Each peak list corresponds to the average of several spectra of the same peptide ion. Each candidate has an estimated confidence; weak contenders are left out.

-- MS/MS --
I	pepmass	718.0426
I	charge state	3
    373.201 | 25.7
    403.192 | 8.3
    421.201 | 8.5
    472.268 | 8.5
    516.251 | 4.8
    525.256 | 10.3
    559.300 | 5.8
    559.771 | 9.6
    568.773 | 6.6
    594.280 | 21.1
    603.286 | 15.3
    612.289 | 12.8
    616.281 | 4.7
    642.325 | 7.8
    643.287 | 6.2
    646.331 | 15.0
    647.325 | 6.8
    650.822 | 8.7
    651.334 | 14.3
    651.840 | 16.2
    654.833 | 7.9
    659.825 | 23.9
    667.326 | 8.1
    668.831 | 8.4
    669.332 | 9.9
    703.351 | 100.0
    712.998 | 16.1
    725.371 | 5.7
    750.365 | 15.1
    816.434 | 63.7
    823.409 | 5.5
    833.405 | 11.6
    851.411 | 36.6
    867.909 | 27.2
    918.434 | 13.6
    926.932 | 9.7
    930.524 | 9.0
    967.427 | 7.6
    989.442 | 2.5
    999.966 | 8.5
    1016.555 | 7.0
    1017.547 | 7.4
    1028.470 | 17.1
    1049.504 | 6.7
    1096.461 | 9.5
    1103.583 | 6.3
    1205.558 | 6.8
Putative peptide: SPHVSLETPTSSLIGSSVPEK (99%)
PTMs: none
Chemical formula: C93H154N24O34
Calculated monoisotopic mass: 2151.1059 Da
Fragment ions:
373.201 → y3
472.268 → y4
516.251 → b10-H2O²⁺
525.256 → b10²⁺
559.300 → y5
559.771 → b11-H2O²⁺
568.773 → b11²⁺
603.286 → b12-H2O²⁺
612.289 → b12²⁺
646.331 → y6
647.325 → y6 13C
651.334 → y13²⁺
651.840 → y13²⁺ 13C
659.825 → b13-H2O²⁺
668.831 → b13²⁺
669.332 → b13²⁺ 13C
703.351 → y7
725.371 → b14²⁺
750.365 → b7
816.434 → y8
823.409 → a8
833.405 → b8-H2O
851.411 → b8
1016.555 → y10
1017.547 → y10 13C
1049.504 → b10
1103.583 → y11
1205.558 → b12-H2O

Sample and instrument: The origin of the sample is Zea mays. The experiment used CID for fragmentation.